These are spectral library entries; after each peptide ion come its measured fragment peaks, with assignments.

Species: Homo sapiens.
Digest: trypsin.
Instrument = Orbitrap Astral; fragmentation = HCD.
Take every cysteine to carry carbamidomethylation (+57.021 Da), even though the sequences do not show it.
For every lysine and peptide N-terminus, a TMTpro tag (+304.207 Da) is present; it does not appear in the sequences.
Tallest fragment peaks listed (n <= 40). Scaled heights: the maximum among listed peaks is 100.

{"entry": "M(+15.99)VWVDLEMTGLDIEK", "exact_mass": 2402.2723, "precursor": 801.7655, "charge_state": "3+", "mz_array": [110.071,159.091,201.123,229.119,230.171,233.179,243.134,323.208,355.204,362.138,369.200,387.187,388.288,418.737,451.319,452.248,476.247,551.318,580.364,642.369,644.704,681.355,693.450,737.396,745.393,777.050,790.440,798.909,799.443,808.474,836.459,857.467,860.796,887.489,951.490,978.575,1028.937,1079.637,1193.612,1309.921], "intensity_array": [31,32,22,18,19,22,19,17,61,16,47,37,24,44,39,31,17,37,98,20,17,18,37,51,18,41,16,16,20,77,35,18,44,20,100,41,31,25,25,18], "ion": ["","immonium W","internal DL-CO","internal DL","","","internal LE","","","internal EMT","","internal TGLD","","","y(1)","b(1)","","b(2)","y(2)","","","","y(3)","b(3)","","","","","","y(4)","b(4)","","","b(5)-CH4SO","b(5)","y(6)","","y(7)","b(7)",""]}
Reliability: 99%

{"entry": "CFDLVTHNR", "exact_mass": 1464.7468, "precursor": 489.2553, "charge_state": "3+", "mz_array": [110.072,116.016,120.080,175.119,213.613,230.170,239.113,263.103,264.136,272.137,289.161,305.213,322.243,323.229,323.648,366.191,374.239,376.250,389.196,409.192,418.303,426.219,437.251,451.318,460.252,465.246,474.246,510.239,527.267,555.295,592.301,612.308,626.339,726.351,727.341,739.417,812.432,840.425,854.445,1136.376], "intensity_array": [15,8,50,20,11,5,9,12,12,7,12,9,10,5,6,6,5,14,7,6,10,28,8,6,5,64,5,5,51,6,5,10,30,5,100,15,7,20,5,8], "ion": ["immonium H","","immonium F","y(1)","y(3)++","","internal TH","internal FD","y(4)++","y(2)-NH3","y(2)","whole tag","","","","","","","","y(3)-NH3","","y(3)","a(1)","","","b(1)","","y(4)-NH3","y(4)","","","b(2)","y(5)","","b(3)","y(6)","a(4)","b(4)","y(7)",""]}
Reliability: 99%

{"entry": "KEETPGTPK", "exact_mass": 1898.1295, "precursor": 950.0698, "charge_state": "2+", "mz_array": [143.604,230.170,234.186,305.217,404.285,436.217,451.319,483.267,522.277,548.372,581.394,640.384,669.724,797.967,802.503,803.492,845.450,847.388,851.985,865.439,916.506,919.408,920.542,936.515,941.076,995.593,1044.565,1052.615,1064.603,1068.650,1096.595,1096.647,1144.621,1160.656,1511.839,1578.915,1723.992,1738.019,1738.992,1741.023], "intensity_array": [11,23,11,38,12,11,25,13,23,54,12,23,100,28,16,66,21,15,13,19,13,19,13,19,16,20,13,14,23,14,18,26,15,11,18,18,20,12,18,11], "ion": ["","","","","","","y(1)","","","y(2)","","","","","","y(5)","","","","","","","","","","b(3)","","","","a(4)","","b(4)","y(8)-H2O","","","","","","",""]}
Reliability: 98%

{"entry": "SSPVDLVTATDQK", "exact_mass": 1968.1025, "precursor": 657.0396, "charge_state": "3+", "mz_array": [110.072,138.054,168.065,204.087,274.091,288.670,312.154,388.286,392.238,395.714,451.318,452.259,479.278,543.320,579.375,589.360,599.268,607.828,647.871,675.398,694.413,699.034,740.388,769.413,780.356,789.423,790.423,794.593,794.802,794.952,866.462,887.460,903.509,958.704,967.546,969.531,989.497,1068.685,1070.808,1255.354], "intensity_array": [11,14,10,20,24,22,24,12,11,22,48,16,19,12,32,9,10,11,9,25,10,13,17,10,11,9,100,11,9,54,21,11,31,18,14,21,46,20,11,9], "ion": ["","","","","","","internal PVD","","","","y(1)","","b(2)","","y(2)","","","","y(9)++","b(4)","y(3)","","","","","y(12)++","b(5)","","","","","","b(6)","","y(6)","","","","",""]}
Reliability: 99%

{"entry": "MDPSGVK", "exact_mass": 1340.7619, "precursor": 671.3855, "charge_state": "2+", "mz_array": [110.071,136.076,179.169,227.103,230.170,233.179,305.214,349.219,364.251,388.288,392.246,436.256,451.320,489.334,495.270,538.352,551.281,560.373,607.410,618.344,636.400,697.433,724.432,776.426,791.494,792.386,804.424,891.455,906.521,909.471,950.529,1037.559,1112.593,1163.604,1179.638,1180.631,1181.629,1184.651,1185.643,1186.651], "intensity_array": [36,12,11,14,49,31,52,31,26,15,100,17,76,16,11,44,82,39,18,31,14,12,30,19,63,11,16,21,12,13,67,23,14,11,21,64,90,33,39,71], "ion": ["","","","","","","whole tag","","","","","b(1)","y(1)","","","","b(2)","","y(3)","","","","","","y(5)","b(5)","","b(6)","y(6)","","","","","","","","","","",""]}
Reliability: 99%